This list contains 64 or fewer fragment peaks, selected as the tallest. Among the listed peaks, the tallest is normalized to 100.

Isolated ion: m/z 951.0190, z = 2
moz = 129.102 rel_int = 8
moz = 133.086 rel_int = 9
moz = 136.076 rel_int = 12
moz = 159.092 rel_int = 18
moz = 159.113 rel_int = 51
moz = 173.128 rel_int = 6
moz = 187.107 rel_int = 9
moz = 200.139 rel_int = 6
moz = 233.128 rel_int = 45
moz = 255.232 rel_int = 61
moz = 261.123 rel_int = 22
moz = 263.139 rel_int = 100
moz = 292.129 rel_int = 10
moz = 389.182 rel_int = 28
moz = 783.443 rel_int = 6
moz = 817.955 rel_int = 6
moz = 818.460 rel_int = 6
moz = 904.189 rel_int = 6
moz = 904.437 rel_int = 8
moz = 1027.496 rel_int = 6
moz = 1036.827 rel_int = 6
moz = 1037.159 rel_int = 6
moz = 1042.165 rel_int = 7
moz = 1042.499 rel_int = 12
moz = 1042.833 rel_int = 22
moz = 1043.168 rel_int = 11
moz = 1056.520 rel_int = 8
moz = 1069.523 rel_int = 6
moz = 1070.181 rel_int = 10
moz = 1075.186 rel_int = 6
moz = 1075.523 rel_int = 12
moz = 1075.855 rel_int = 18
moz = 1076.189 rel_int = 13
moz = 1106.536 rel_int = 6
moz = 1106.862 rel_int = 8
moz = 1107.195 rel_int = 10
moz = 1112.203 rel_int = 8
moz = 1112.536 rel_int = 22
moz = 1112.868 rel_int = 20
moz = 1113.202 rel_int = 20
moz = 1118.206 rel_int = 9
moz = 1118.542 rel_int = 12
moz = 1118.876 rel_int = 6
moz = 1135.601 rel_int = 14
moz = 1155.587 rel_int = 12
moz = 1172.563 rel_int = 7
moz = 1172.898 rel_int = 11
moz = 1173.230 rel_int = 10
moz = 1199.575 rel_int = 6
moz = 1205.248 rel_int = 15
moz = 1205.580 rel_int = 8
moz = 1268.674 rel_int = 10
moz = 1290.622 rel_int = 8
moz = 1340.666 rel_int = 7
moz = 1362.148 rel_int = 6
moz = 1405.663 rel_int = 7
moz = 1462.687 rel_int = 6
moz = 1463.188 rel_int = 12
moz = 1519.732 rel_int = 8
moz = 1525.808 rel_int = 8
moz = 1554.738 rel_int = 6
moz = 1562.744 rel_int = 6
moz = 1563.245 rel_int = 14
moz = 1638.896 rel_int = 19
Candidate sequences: {"KLPSDVTEGEVISLGLPF": "80%", "other": "20%"}
Peaks accounted for: 263.139 = y2 | 1638.896 = b16 | 1155.587 = b11 | 1268.674 = b12 | 1056.520 = b10 | 1525.808 = b15

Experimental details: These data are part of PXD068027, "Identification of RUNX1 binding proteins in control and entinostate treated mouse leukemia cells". Species sampled: Mus musculus. Sample details: strain: CM+ leukemia cells (Cbfb+/56M, Mx1-Cre+), mixed C57BL/6;129S background; material: leukemia cells, nuclear lysate; health: acute myeloid leukemia; treatment: vehicle (DMSO); time: 24 h; extract: anti-RUNX1 immunoprecipitation. Protein digestion was performed with trypsin. Tandem mass spectra were obtained on Orbitrap Fusion Lumos by means of HCD fragmentation.